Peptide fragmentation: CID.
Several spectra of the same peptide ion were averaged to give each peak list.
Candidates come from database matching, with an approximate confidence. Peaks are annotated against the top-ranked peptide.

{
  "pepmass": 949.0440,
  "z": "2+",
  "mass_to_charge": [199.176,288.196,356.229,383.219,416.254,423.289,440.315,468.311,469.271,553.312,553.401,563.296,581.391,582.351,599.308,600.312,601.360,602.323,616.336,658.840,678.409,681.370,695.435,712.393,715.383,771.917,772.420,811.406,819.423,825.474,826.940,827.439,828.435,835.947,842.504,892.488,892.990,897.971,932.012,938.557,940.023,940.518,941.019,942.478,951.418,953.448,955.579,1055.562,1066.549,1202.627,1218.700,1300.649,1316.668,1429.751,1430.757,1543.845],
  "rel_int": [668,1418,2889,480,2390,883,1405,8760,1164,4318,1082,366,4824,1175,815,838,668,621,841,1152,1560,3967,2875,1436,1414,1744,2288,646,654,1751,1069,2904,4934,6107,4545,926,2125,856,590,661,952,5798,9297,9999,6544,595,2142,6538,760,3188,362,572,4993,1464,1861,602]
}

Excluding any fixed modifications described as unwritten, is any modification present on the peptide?
No, none to report.

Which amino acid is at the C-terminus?
Arginine, i.e. R.

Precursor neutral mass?
1896.073 Da; that is (m/z − 1.00728) times 2.

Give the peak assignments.
199.176 is a2 | 288.196 is y2 | 416.254 is y3 | 440.315 is a4 | 468.311 is b4 | 469.271 is internal QLLN | 553.312 is y4 | 553.401 is a5 | 581.391 is b5 | 658.840 is y10++ | 678.409 is b6-NH3 | 681.370 is y5 | 695.435 is b6 | 715.383 is y11++ | 771.917 is y12++ | 772.420 is y12++ isotope | 811.406 is y6-NH3 | 825.474 is b7-NH3 | 827.439 is y13-NH3++ | 828.435 is y6 | 835.947 is y13++ | 842.504 is b7 | 892.488 is y14++ | 938.557 is b8-NH3 | 940.023 is prec-H2O++ | 940.518 is prec-NH3++ | 941.019 is prec-NH3++ isotope | 942.478 is y7 | 955.579 is b8 | 1055.562 is y8 | 1202.627 is y9 | 1316.668 is y10 | 1429.751 is y11 | 1430.757 is y11 isotope

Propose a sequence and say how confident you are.
LIQLLNFINFQHQIR
Confidence in the match: 99%